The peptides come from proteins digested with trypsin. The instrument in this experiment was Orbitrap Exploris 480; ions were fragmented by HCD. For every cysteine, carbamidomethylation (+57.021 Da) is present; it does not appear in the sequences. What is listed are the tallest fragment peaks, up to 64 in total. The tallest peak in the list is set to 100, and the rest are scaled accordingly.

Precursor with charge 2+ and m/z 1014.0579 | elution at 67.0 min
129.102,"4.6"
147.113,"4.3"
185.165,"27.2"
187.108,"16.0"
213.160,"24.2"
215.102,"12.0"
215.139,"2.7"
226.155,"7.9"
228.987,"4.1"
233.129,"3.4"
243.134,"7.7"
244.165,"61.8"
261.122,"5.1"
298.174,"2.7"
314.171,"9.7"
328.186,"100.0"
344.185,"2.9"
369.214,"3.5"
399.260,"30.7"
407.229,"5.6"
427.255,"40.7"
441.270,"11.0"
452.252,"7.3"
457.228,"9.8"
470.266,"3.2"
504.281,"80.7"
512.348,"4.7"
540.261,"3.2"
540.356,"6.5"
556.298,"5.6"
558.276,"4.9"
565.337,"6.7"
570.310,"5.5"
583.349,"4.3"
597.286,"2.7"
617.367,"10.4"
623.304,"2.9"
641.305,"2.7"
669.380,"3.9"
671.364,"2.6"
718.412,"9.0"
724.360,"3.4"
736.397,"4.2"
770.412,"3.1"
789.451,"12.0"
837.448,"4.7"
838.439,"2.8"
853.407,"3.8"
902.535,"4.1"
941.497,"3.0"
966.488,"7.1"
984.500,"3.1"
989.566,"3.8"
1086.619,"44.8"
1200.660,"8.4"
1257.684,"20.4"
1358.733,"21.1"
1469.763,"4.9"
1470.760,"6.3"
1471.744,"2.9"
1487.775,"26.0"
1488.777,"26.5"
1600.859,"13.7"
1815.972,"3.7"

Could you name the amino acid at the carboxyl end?
Lysine, K.

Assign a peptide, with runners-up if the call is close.
LVDVIETGNPSLATIPYPK
Reliability: 99%
Next best: none found

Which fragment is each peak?
- 147.113: y1
- 244.165: y2
- 407.229: y3
- 504.281: y4
- 617.367: y5
- 718.412: y6
- 789.451: y7
- 902.535: y8
- 989.566: y9
- 1086.619: y10
- 1200.660: y11
- 1257.684: y12
- 1358.733: y13
- 1487.775: y14
- 1600.859: y15
- 213.160: b2
- 328.186: b3
- 427.255: b4
- 669.380: b6
- 941.497: b9
- 129.102: y1-H2O
- 226.155: y2-H2O
- 1469.763: y14-H2O
- 185.165: a2
- 399.260: a4
- 187.108: internal VD-CO
- 215.102: internal VD
- 215.139: internal TI
- 233.129: internal PY-CO
- 243.134: internal IE
- 261.122: internal PY
- 298.174: internal PSL
- 314.171: internal VDV
- 369.214: internal PSLA
- 457.228: internal DVIE
- 583.349: internal PSLATI
- 1470.760: y14-H2O isotope
- 1488.777: y14 isotope

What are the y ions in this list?
y1, y2, y3, y4, y5, y6, y7, y8, y9, y10, y11, y12, y13, y14 and y15.

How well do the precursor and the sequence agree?
Theoretical m/z = 1014.0566, thus error = +1.3 ppm.